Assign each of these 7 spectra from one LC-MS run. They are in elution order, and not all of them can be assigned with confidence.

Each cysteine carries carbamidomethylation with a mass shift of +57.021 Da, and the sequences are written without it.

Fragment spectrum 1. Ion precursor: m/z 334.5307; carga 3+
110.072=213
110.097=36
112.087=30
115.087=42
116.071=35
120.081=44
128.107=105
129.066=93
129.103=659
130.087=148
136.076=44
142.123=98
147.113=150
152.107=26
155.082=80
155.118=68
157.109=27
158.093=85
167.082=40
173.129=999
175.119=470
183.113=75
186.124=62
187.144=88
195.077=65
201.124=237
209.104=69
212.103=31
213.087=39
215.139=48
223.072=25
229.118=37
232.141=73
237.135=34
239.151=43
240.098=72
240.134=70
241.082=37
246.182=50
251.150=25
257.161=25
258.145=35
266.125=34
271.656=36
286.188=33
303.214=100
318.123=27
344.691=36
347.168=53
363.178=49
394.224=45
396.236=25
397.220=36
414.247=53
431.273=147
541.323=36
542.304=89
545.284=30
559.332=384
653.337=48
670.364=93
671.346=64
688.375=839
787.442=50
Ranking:
  ITVEQQKR: 0.99
PTMs: none
Error: +3.7 ppm
Bonds covered: 6 of 7
What each peak is:
688.38  y5
175.12  y1
559.33  y4
431.27  y3
303.21  y2
670.36  y5-H2O
542.30  y4-NH3
187.14  a2
158.09  y1-NH3
671.35  y5-NH3
414.25  y3-NH3
787.44  y6
215.14  b2
394.22  y6++
271.66  y4-NH3++
541.32  y4-H2O
344.69  y5++
286.19  y2-NH3
112.09  imm(R-NH3)
157.11  y1-H2O

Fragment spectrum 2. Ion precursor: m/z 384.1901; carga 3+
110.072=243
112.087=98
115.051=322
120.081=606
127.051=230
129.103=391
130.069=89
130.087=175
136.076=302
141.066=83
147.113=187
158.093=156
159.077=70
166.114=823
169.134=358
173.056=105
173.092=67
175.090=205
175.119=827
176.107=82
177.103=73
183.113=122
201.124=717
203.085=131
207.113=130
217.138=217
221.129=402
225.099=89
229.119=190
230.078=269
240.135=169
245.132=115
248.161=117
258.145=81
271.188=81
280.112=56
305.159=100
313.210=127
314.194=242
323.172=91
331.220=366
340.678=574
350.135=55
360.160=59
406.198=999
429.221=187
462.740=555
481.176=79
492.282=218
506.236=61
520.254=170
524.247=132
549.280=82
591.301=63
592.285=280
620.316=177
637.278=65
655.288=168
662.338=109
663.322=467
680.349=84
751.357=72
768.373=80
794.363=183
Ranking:
  NNKKCSM(+15.99)PR: 0.50
  none of these: 0.50
What each peak is:
175.12  y1
794.36  y6
158.09  y1-NH3
112.09  imm(R-NH3)
506.24  y4

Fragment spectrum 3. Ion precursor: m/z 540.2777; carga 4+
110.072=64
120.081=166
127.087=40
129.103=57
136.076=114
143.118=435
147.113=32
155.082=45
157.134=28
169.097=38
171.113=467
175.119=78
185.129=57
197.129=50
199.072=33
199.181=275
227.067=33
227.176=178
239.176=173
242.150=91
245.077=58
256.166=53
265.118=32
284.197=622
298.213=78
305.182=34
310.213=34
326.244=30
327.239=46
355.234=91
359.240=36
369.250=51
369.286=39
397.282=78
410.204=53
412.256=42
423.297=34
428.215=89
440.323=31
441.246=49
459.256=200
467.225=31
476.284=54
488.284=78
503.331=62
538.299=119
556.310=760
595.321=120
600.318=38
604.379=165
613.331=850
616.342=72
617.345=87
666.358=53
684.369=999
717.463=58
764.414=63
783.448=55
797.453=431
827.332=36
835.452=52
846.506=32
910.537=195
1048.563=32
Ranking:
  VNDEHPAYLASDEITTVRK: 0.90
PTMs: none
Error: +5.3 ppm
Bonds covered: 6 of 18
What each peak is:
604.38  y5
136.08  imm(Y)
110.07  imm(H)
503.33  y4
717.46  y6
129.10  y1-H2O
147.11  y1
846.51  y7
1048.56  y9

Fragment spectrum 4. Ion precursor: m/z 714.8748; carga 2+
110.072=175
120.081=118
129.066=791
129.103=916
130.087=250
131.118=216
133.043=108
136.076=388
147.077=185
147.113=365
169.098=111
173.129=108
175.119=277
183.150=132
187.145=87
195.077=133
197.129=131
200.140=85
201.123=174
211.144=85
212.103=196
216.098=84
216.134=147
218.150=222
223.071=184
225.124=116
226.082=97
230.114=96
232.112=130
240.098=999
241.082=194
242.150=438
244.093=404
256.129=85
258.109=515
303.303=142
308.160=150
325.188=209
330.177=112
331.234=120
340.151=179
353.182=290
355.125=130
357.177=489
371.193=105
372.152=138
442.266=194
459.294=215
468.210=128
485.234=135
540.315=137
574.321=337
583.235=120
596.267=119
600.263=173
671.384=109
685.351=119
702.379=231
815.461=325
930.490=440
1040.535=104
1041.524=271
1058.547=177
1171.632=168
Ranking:
  EQLQDLQDQIAK: 0.99
PTMs: none
Error: +6.6 ppm
Bonds covered: 10 of 11
What each peak is:
240.10  b2-H2O
129.10  y1-H2O
258.11  b2
357.18  int. LQD
930.49  y8
242.15  int. QL
244.09  int. QD
147.11  y1
574.32  y5
815.46  y7
353.18  b3-H2O
1041.52  y9-NH3
130.09  y1-NH3
702.38  y6
218.15  y2
459.29  y4
442.27  y4-NH3
241.08  b2-NH3
1058.55  y9
201.12  y2-NH3
1171.63  y10
372.15  int. QDQ
485.23  int. QLQD
331.23  y3
685.35  y6-NH3
596.27  b5-H2O
371.19  b3
1040.54  y9-H2O
230.11  a2
200.14  y2-H2O
216.10  int. QD-CO

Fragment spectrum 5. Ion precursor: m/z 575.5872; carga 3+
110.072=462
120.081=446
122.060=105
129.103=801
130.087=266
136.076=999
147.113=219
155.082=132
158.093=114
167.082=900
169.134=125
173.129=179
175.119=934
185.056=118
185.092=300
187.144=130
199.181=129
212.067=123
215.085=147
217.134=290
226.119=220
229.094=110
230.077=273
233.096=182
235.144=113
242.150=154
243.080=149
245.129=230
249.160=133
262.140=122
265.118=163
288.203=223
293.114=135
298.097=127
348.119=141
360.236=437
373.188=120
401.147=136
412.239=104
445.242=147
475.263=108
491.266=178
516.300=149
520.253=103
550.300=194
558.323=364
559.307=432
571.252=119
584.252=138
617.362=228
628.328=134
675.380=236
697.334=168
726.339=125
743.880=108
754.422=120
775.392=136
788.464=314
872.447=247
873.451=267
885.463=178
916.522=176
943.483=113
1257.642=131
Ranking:
  EMDNYEAPFHCLAK: 0.90
PTMs: only the fixed ones
Error: +3.7 ppm
Bonds covered: 6 of 13
What each peak is:
136.08  imm(Y)
129.10  y1-H2O
110.07  imm(H)
120.08  imm(F)
873.45  y7 M+1
130.09  y1-NH3
872.45  y7
147.11  y1
233.10  a2
491.27  y4
243.08  b2-H2O
348.12  a3
775.39  y6
628.33  y5
726.34  int. PFHCLA
943.48  y8
Apparently also in the isolation window: KNNIPFQMHTVELR (3+), giving y1 175.12, y2 288.20, y5 617.36, y6 754.42, y7 885.46, y10 1257.64

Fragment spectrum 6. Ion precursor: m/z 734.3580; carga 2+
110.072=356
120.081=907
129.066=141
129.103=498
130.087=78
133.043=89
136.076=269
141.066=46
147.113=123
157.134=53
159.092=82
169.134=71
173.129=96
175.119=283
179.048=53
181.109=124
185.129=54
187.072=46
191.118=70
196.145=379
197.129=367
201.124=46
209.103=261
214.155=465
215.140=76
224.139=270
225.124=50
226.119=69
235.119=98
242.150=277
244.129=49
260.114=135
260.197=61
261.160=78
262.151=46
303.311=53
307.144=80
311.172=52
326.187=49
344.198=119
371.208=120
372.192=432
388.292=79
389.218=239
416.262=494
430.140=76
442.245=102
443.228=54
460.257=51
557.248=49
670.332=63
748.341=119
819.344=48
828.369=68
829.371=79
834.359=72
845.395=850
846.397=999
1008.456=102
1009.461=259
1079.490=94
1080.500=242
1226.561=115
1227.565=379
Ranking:
  QLFAYPGCDAGIR: 0.99
PTMs: only the fixed ones
Error: +2.6 ppm
Bonds covered: 8 of 12
What each peak is:
120.08  imm(F)
845.40  y8
416.26  y4
214.16  a2
372.19  b3-NH3
175.12  y1
242.15  b2
224.14  b2-H2O
136.08  imm(Y)
389.22  b3
129.07  int. AG
371.21  b3-H2O
748.34  y7
1226.56  y11
442.25  b4-H2O
1008.46  y9
1079.49  y10
133.04  imm(C(cam))
261.16  int. LF
430.14  int. PGCD
828.37  y8-NH3
670.33  y12++
443.23  b4-NH3
460.26  b4
225.12  b2-NH3
187.07  int. DA

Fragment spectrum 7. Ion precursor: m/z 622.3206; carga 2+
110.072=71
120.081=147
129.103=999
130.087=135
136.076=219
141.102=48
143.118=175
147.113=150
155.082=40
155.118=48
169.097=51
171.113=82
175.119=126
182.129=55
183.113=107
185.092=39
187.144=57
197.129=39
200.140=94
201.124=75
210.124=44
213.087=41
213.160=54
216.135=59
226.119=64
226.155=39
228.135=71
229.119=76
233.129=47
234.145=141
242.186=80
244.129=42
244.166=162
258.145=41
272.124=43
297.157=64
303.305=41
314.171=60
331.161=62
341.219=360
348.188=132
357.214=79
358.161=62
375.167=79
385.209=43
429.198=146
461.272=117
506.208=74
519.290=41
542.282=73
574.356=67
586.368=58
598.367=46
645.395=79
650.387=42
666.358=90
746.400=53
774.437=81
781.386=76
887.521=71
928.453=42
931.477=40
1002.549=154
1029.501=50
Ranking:
  ITTFDFSGVTR: 0.90
PTMs: none
Error: +1.8 ppm
Bonds covered: 6 of 10
What each peak is:
120.08  imm(F)
175.12  y1
666.36  y6
781.39  y7
187.14  a2
1029.50  y9
928.45  y8
519.29  y5
197.13  b2-H2O

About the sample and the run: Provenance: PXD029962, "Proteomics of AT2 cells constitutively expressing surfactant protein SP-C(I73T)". In terms of species, the sample is from Mus musculus. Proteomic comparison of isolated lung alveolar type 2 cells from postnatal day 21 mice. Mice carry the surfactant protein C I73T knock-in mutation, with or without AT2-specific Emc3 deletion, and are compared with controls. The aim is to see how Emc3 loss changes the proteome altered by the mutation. Conditions of this sample: strain: C57BL/6J; material: isolated lung alveolar type 2 cells; genotype: Sftpc I73T knock-in (I73T/CreERT). Cleavage enzyme: trypsin. Tandem mass spectra were obtained on Q Exactive HF by means of HCD fragmentation.